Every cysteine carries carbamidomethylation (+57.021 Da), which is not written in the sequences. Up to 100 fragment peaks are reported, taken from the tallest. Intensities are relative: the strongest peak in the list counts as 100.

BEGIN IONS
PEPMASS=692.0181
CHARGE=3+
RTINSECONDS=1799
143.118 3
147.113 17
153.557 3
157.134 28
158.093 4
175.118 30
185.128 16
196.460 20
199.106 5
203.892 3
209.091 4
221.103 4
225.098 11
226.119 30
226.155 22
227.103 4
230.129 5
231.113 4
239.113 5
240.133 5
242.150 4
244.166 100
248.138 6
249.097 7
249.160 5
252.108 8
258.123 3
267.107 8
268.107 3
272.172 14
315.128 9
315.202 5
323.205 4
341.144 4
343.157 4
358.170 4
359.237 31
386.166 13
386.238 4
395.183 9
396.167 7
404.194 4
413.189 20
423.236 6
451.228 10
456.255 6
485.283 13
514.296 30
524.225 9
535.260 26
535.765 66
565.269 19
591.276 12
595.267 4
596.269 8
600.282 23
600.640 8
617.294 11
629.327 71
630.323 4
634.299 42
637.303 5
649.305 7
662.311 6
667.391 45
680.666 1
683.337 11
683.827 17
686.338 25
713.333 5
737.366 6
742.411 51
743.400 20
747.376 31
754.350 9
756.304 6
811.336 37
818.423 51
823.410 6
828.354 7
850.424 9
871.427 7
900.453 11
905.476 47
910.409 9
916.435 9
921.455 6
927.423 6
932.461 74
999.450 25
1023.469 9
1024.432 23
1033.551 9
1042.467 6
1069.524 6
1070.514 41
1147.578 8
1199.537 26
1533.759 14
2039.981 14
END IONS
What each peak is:
147.113 → y1
244.166 → y2
315.202 → y3
386.238 → y4
514.296 → y6
629.327 → y7
742.411 → y8
905.476 → y9
1033.551 → y10
413.189 → b3
713.333 → b6
828.354 → b7
927.423 → b8
226.155 → y2-18
258.123 → b2-18
395.183 → b3-18
396.167 → b3-17
524.225 → b4-17
595.267 → b5-17
811.336 → b7-17
910.409 → b8-17
1023.469 → b9-18
1024.432 → b9-17
871.427 → b16-18^2
248.138 → a2
686.338 → prec-17^3
240.133 → AAP internal
315.128 → N[Deamidated]GAA internal
Putative IDs: {"QFHQATDVNKYIN[Deamidated]GAAAPK": 0.99}
Formula: C92H140N26O29; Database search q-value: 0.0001; Taxon: Sordaria macrospora; Measured neutral mass: 2073.032 Da; Order not shown by the fragments: Q1-H3, Q4-T6, G14-A15

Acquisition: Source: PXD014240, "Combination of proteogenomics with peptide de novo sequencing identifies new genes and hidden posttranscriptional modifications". Taxonomy: Sordaria macrospora. The sample: strain: R19027 (wild type); genotype: wild type; genome: PRJNA391581; material: mycelium; time: 7 days; medium: BMM liquid medium; method: trypsin digestion, pH 8. The sample was digested using trypsin.